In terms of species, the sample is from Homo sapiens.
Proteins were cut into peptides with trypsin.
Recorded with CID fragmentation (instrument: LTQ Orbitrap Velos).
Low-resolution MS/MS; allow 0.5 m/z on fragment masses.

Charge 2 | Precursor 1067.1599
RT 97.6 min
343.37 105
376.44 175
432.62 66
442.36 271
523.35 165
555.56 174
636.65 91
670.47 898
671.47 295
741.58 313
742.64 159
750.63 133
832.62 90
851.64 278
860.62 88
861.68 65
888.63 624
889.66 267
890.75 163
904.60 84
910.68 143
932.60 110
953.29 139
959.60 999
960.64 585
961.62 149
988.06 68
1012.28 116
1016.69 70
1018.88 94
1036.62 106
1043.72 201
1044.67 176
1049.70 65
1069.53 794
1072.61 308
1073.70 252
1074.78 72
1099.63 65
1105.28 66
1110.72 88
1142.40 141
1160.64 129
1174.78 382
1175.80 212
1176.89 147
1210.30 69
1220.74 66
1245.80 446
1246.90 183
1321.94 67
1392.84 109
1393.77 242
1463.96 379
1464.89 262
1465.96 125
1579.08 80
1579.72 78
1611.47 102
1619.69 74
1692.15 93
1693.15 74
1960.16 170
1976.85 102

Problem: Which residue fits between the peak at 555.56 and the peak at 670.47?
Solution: The spacing of 114.91 matches aspartate (D), whose residue mass is 115.03.

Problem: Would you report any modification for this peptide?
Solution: Yes: a TMT 6/10/11-plex tag on the N-terminus and a TMT 6/10/11-plex tag on K15.

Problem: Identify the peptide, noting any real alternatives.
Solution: [+229.1629]-LVLDAFALPLTNLFK[+229.1629]
Est. probability: 99%
Not ruled out: none found

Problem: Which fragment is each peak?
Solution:
343.37,b1
376.44,y1
442.36,b2
523.35,y2
555.56,b3
636.65,y3
670.47,b4
671.47,b4+i
741.58,b5
742.64,b5+i
750.63,y4
851.64,y5
860.62,a6
888.63,b6
889.66,b6+i
959.60,b7
960.64,b7+i
1043.72,y7-H2O
1072.61,b8
1073.70,b8+i
1174.78,y8
1175.80,y8+i
1245.80,y9
1246.90,y9+i
1392.84,y10
1463.96,y11
1464.89,y11+i
1579.08,y12
1692.15,y13
1693.15,y13+i